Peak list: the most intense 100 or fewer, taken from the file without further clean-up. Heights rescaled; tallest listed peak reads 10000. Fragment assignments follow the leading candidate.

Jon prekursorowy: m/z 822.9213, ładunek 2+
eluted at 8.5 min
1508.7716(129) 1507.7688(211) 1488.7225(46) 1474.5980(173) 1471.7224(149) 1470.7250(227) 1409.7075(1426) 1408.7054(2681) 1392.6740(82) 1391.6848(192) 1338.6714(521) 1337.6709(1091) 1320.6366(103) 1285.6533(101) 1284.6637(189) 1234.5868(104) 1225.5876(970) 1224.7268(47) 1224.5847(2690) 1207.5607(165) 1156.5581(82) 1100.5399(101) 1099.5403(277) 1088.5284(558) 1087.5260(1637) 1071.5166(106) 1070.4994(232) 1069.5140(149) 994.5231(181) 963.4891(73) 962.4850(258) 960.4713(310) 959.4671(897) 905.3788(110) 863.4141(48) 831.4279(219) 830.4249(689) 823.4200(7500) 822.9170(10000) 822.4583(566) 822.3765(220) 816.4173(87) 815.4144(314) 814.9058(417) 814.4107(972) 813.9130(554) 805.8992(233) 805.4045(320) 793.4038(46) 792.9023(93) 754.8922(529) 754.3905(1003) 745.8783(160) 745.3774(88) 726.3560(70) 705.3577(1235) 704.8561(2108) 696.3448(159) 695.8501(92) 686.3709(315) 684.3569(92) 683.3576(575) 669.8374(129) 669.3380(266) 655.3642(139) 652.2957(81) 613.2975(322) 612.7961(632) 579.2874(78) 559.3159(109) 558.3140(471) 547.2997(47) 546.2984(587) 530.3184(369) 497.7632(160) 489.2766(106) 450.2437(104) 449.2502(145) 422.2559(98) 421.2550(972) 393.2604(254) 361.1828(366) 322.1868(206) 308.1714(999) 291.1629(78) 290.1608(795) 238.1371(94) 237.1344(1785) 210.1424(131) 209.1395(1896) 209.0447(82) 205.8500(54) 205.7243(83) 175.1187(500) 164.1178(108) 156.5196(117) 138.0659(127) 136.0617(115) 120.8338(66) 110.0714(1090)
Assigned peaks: 110.0714 (Imm-H); 175.1187 (y1+); 209.1395 (a2+); 210.1424 (a2+ isotope); 237.1344 (b2+); 238.1371 (b2+ isotope); 290.1608 (b3-H2O+); 291.1629 (b3-H2O+ isotope); 308.1714 (b3+); 322.1868 (int(ALH)); 361.1828 (y3+); 393.2604 (a4+); 421.2550 (b4+); 422.2559 (b4+ isotope); 450.2437 (int(ALHQ)); 489.2766 (y4+); 530.3184 (a5+); 546.2984 (y5+); 547.2997 (y5+ isotope); 558.3140 (b5+); 559.3159 (b5+ isotope); 612.7961 (y10++); 613.2975 (y10++ isotope); 669.3380 (y11++); 669.8374 (y11++ isotope); 683.3576 (y6+); 684.3569 (y6+ isotope); 686.3709 (b6+); 695.8501 (y12-H2O++); 696.3448 (y12-NH3++); 704.8561 (y12++); 705.3577 (y12++ isotope); 745.8783 (y13-NH3++); 754.3905 (y13++); 754.8922 (y13++ isotope); 813.9130 (p-H2O++); 814.4107 (p-NH3++); 814.9058 (p-NH3++ isotope); 815.4144 (p-NH3++ 2nd isotope); 822.9170 (p++); 823.4200 (p++ isotope); 830.4249 (y7+); 831.4279 (y7+ isotope); 959.4671 (y8+); 960.4713 (y8+ isotope); 962.4850 (b8+); 963.4891 (b8+ isotope); 1069.5140 (y9-H2O+); 1070.4994 (y9-NH3+); 1087.5260 (y9+); 1088.5284 (y9+ isotope); 1099.5403 (b9+); 1100.5399 (b9+ isotope); 1156.5581 (b10+); 1207.5607 (y10-NH3+); 1224.5847 (y10+); 1225.5876 (y10+ isotope); 1284.6637 (b11+); 1320.6366 (y11-NH3+); 1337.6709 (y11+); 1338.6714 (y11+ isotope); 1391.6848 (y12-NH3+); 1408.7054 (y12+); 1409.7075 (y12+ isotope); 1470.7250 (b13+); 1471.7224 (b13+ isotope); 1507.7688 (y13+); 1508.7716 (y13+ isotope)
Proposed peptide: HVALHQEFHGKGER
P(correct): 0.99
PTMs: none
Elemental formula: C72H109N25O20
Theoretical neutral mass: 1643.8281 Da
Mass error: -0.0 ppm
Share of listed intensity explained: 93%
Backbone bonds with an ion: 12 of 13
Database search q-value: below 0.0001
Protein's organism: Homo sapiens

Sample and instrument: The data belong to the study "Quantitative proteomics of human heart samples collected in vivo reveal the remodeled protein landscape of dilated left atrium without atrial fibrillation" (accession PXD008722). Sample source (organism): Homo sapiens. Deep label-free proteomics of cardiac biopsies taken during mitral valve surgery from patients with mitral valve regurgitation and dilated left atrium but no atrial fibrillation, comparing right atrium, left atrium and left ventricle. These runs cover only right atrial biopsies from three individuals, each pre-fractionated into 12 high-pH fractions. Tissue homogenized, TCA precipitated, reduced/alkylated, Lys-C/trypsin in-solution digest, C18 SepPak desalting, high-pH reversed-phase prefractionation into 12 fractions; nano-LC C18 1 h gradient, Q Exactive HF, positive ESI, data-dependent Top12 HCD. Conditions of this sample: material: right atrium biopsy; clinical group: mitral valve regurgitation; fraction: 6. Enzymatic digestion was performed using trypsin. Ions fragmented via HCD.